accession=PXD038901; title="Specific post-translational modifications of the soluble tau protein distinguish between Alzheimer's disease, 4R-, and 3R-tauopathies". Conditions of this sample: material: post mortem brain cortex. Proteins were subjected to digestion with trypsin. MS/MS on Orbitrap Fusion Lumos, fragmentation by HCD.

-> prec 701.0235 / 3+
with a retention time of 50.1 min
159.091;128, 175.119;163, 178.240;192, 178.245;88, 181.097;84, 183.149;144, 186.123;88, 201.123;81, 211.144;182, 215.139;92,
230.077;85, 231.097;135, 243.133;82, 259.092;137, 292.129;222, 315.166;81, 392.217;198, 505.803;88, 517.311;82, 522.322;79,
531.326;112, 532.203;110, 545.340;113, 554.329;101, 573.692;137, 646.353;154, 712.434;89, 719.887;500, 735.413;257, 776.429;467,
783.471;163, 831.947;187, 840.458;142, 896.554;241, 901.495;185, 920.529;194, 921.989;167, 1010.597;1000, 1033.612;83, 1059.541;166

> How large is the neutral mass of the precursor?
The m/z less the proton mass (1.00728), all multiplied by 3, is 2100.049 Da.

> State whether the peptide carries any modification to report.
None to report.

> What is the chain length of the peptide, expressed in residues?
18 residues long.

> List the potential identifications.
1. EEYQLFEELGKGAFSVVR (near certain, 98%)

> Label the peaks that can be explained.
175.119: y1, 231.097: a2, 259.092: b2, 517.311: y10^2, 532.203: b4-H2O, 646.353: y12^2, 719.887: y13^2, 735.413: y7, 776.429: y14^2, 831.947: y15-NH3^2, 840.458: y15^2, 920.529: y9, 921.989: y16^2, 1033.612: y10

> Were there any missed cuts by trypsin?
Cleavage did not occur after K11; the total is 1.